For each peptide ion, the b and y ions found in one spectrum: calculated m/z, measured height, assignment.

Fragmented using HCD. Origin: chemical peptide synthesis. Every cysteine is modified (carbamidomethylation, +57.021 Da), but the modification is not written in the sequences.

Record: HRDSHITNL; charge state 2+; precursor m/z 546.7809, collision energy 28
> 246.1448 (22%) <y2>
> 294.1673 (5%) <b2>
> 317.1462 (30%) <b5++>
> 347.1925 (30%) <y3>
> 373.6883 (48%) <b6++>
> 409.1942 (10%) <b3>
> 424.2121 (73%) <b7++>
> 460.2766 (5%) <y4>
> 481.2336 (100%) <b8++>
> 496.2263 (5%) <b4>
> 597.3355 (5%) <y5>
> 633.2852 (52%) <b5>
> 746.3693 (88%) <b6>
> 847.4169 (18%) <b7>
> 955.4955 (5%) <y8>

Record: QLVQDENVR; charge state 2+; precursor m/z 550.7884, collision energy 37
> 175.1190 (37%) <y1>
> 242.1499 (25%) <b2>
> 274.1874 (12%) <y2>
> 341.2183 (12%) <b3>
> 380.6828 (1%) <y6++>
> 388.2303 (26%) <y3>
> 517.2729 (71%) <y4>
> 632.2998 (72%) <y5>
> 760.3584 (94%) <y6>
> 859.4268 (100%) <y7>
> 972.5109 (10%) <y8>

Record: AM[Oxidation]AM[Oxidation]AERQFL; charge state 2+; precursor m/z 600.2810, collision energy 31
> 132.1019 (5%) <y1>
> 219.0798 (69%) <b2>
> 279.1703 (19%) <y2>
> 290.1169 (35%) <b3>
> 397.1702 (5%) <b7++>
> 437.1523 (9%) <b4>
> 455.7262 (3%) <y7++>
> 461.1995 (22%) <b8++>
> 491.2448 (6%) <y8++>
> 534.7337 (11%) <b9++>
> 563.3300 (17%) <y4>
> 564.7625 (8%) <y9++>
> 692.3726 (22%) <y5>
> 763.4097 (55%) <y6>
> 793.3331 (9%) <b7>
> 910.4451 (35%) <y7>
> 921.3917 (17%) <b8>
> 981.4822 (100%) <y8>

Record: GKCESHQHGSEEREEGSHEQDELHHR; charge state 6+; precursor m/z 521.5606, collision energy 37
> 156.5926 (10%) <y2++>
> 175.1190 (83%) <y1>
> 186.1237 (35%) <b2>
> 225.1220 (46%) <y3++>
> 281.6641 (24%) <y4++>
> 312.1779 (100%) <y2>
> 346.1544 (7%) <b3>
> 350.1476 (3%) <b6++>
> 400.8550 (9%) <y9+++>
> 403.6988 (12%) <y6++>
> 413.1720 (3%) <b11+++>
> 414.1769 (5%) <b7++>
> 448.8728 (4%) <y11+++>
> 449.2368 (79%) <y3>
> 467.7281 (5%) <y7++>
> 475.1969 (2%) <b4>
> 482.7063 (3%) <b8++>
> 511.2171 (4%) <b9++>
> 532.2494 (12%) <y8++>
> 534.9012 (2%) <y13+++>
> 554.7331 (2%) <b10++>
> 562.2290 (4%) <b5>
> 562.3209 (30%) <y4>
> 594.2483 (3%) <b15+++>
> 600.7789 (8%) <y9++>
> 619.2544 (7%) <b11++>
> 629.9492 (8%) <y15+++>
> 672.8056 (3%) <y11++>
> 672.9633 (5%) <y16+++>
> 683.7756 (3%) <b12++>
> 691.3634 (22%) <y5>
> 699.2879 (12%) <b6>
> 701.9740 (2%) <y17+++>
> 720.9811 (24%) <y18+++>
> 730.9666 (3%) <b19+++>
> 766.6675 (5%) <y19+++>
> 801.8482 (2%) <y13++>
> 806.3904 (30%) <y6>
> 811.9951 (3%) <b21+++>
> 827.3464 (10%) <b7>
> 934.4490 (18%) <y7>
> 962.8956 (3%) <b17++>
> 980.4084 (3%) <y24+++>
> 1063.4916 (7%) <y8>
> 1080.9681 (3%) <y18++>
> 1095.9463 (2%) <b19++>

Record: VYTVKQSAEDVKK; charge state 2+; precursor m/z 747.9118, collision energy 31
> 147.1128 (48%) <y1>
> 263.1390 (71%) <b2>
> 275.2078 (70%) <y2>
> 364.1867 (83%) <b3>
> 374.2762 (54%) <y3>
> 463.2551 (15%) <b4>
> 489.3031 (17%) <y4>
> 516.7878 (28%) <y9++>
> 561.2773 (12%) <b10++>
> 566.3220 (24%) <y10++>
> 591.3501 (15%) <b5>
> 616.8459 (100%) <y11++>
> 674.8590 (20%) <b12++>
> 689.3828 (24%) <y6>
> 698.3776 (52%) <y12++>
> 719.4086 (31%) <b6>
> 776.4149 (71%) <y7>
> 904.4734 (91%) <y8>
> 1006.5204 (12%) <b9>
> 1032.5684 (85%) <y9>
> 1121.5474 (41%) <b10>
> 1131.6368 (31%) <y10>
> 1220.6157 (27%) <b11>
> 1232.6844 (43%) <y11>
> 1348.7107 (12%) <b12>

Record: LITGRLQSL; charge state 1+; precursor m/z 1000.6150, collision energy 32
> 227.1754 (5%) <b2>
> 328.2231 (4%) <b3>
> 347.1925 (4%) <y3>
> 385.2445 (1%) <b4>
> 460.2766 (2%) <y4>
> 541.3456 (27%) <b5>
> 616.3777 (2%) <y5>
> 654.4297 (8%) <b6>
> 673.3992 (5%) <y6>
> 774.4468 (4%) <y7>
> 782.4883 (8%) <b7>
> 869.5203 (10%) <b8>
> 887.5309 (100%) <y8>

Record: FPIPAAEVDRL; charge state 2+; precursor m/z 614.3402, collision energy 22
> 245.1284 (22%) <b2>
> 288.2030 (2%) <y2>
> 358.2125 (37%) <b3>
> 435.7376 (20%) <y8++>
> 455.2653 (1%) <b4>
> 492.2797 (17%) <y9++>
> 502.2984 (1%) <y4>
> 540.8060 (9%) <y10++>
> 548.7929 (1%) <b10++>
> 631.3409 (2%) <y5>
> 702.3781 (2%) <y6>
> 773.4152 (3%) <y7>
> 870.4680 (100%) <y8>
> 940.4775 (1%) <b9>
> 983.5520 (10%) <y9>

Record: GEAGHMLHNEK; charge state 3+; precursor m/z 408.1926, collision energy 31
> 147.1128 (49%) <y1>
> 187.0713 (100%) <b2>
> 276.1554 (17%) <y2>
> 390.1983 (71%) <y3>
> 454.7240 (73%) <y7++>
> 483.2347 (51%) <y8++>
> 518.7533 (63%) <y9++>
> 527.2573 (62%) <y4>
> 640.3413 (56%) <y5>
> 771.3818 (84%) <y6>

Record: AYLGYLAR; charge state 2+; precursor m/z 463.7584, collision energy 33
> 175.1190 (30%) <y1>
> 235.1077 (31%) <b2>
> 246.1561 (4%) <y2>
> 261.6554 (1%) <y4++>
> 348.1918 (1%) <b3>
> 359.2401 (8%) <y3>
> 405.2133 (3%) <b4>
> 522.3035 (14%) <y4>
> 579.3250 (100%) <y5>
> 692.4090 (96%) <y6>
> 855.4723 (4%) <y7>